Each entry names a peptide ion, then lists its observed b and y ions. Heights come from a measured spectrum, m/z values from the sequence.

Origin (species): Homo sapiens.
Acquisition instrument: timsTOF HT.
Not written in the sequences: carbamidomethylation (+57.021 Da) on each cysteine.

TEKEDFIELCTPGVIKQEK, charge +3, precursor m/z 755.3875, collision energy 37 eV
(449.771,54) = y8(2+)
(500.295,43) = y9(2+)
(532.309,32) = y4
(603.262,34) = b5
(636.853,55) = y11(2+)
(750.330,25) = b6
(801.483,68) = y7
(863.415,43) = b7
(898.536,100) = y8
(992.457,34) = b8
(1017.532,31) = y17(2+)
(1082.054,29) = y18(2+)
(1401.741,41) = y12

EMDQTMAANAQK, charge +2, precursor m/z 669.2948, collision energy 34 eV
(346.208,28) = y3
(376.117,35) = b3
(460.251,100) = y4
(504.176,46) = b4
(531.289,67) = y5
(602.326,62) = y6
(605.224,46) = b5
(733.366,47) = y7
(834.414,59) = y8
(962.472,53) = y9
(1077.499,19) = y10

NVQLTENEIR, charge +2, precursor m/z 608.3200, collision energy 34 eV
(342.177,100) = b3
(531.289,27) = y4
(660.331,56) = y5
(761.379,61) = y6
(874.463,24) = y7
(1002.521,35) = y8

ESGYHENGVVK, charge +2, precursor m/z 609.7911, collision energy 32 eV
(274.103,100) = b3
(345.250,56) = y3
(402.271,29) = y4
(437.167,29) = b4
(516.314,66) = y5
(574.226,24) = b5
(645.357,29) = y6
(782.416,17) = y7
(874.333,40) = b8
(973.401,25) = b9
(1072.469,36) = b10

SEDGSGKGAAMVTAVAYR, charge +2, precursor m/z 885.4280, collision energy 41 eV
(409.219,57) = y3
(579.325,100) = y5
(661.279,49) = b7
(680.373,58) = y6
(779.441,78) = y7
(789.337,100) = b9
(910.482,78) = y8
(1109.577,83) = y11
(1237.672,42) = y12
(1361.637,38) = b15
(1438.747,67) = y15

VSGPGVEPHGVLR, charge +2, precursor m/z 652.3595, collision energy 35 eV
(398.203,100) = b5
(444.293,19) = y4
(497.272,75) = b6
(581.352,46) = y5
(678.405,60) = y6
(807.447,44) = y7
(860.426,46) = b9
(906.516,28) = y8
(963.537,36) = y9
(1060.590,38) = y10
(1117.611,26) = y11
(1129.600,50) = b12

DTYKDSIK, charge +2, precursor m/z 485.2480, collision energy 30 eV
(347.229,100) = y3
(462.256,52) = y4
(508.240,18) = b4
(590.351,19) = y5
(623.267,14) = b5
(710.299,30) = b6
(753.414,44) = y6
(823.383,41) = b7

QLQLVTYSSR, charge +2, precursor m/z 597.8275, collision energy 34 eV
(242.150,100) = b2
(349.183,52) = y3
(370.208,24) = b3
(483.293,64) = b4
(512.246,29) = y4
(613.294,74) = y5
(712.362,94) = y6
(825.446,26) = y7
(933.504,39) = b8
(953.505,48) = y8

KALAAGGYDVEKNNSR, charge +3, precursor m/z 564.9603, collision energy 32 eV
(313.223,46) = b3
(376.194,32) = y3
(384.261,37) = b4
(423.725,65) = y7(2+)
(455.298,31) = b5
(481.239,66) = y8(2+)
(490.237,32) = y4
(562.770,57) = y9(2+)
(569.341,29) = b7
(618.332,30) = y5
(619.792,39) = y11(2+)
(655.310,29) = y12(2+)
(690.829,24) = y13(2+)
(732.404,23) = b8
(747.371,100) = y14(2+)
(747.374,72) = y6
(782.889,22) = y15(2+)
(846.443,23) = y7
(847.431,61) = b9
(961.470,18) = y8
(1124.533,21) = y9
(1238.576,25) = y11
(1380.650,15) = y13

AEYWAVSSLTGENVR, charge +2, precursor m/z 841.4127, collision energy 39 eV
(550.230,50) = b4
(574.294,50) = y5
(621.267,39) = b5
(675.342,62) = y6
(720.335,100) = b6
(788.426,26) = y7
(962.490,79) = y9
(1061.559,58) = y10
(1132.596,40) = y11

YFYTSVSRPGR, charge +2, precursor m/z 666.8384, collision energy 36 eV
(311.139,21) = b2
(474.202,47) = b3
(572.326,41) = y5
(662.282,84) = b5
(859.474,100) = y8
(1022.538,54) = y9

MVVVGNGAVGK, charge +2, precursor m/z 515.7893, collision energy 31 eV
(330.185,100) = b3
(545.304,86) = y6
(602.326,91) = y7
(701.394,38) = y8
(800.462,52) = y9
(899.531,76) = y10

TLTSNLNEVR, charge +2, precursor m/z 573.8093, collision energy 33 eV
(215.139,38) = b2
(274.187,58) = y2
(316.187,28) = b3
(403.219,28) = b4
(403.230,21) = y3
(517.262,15) = b5
(517.273,23) = y4
(630.346,93) = b6
(630.357,43) = y5
(744.389,100) = b7
(744.400,46) = y6
(831.432,74) = y7
(932.480,61) = y8
(1045.564,20) = y9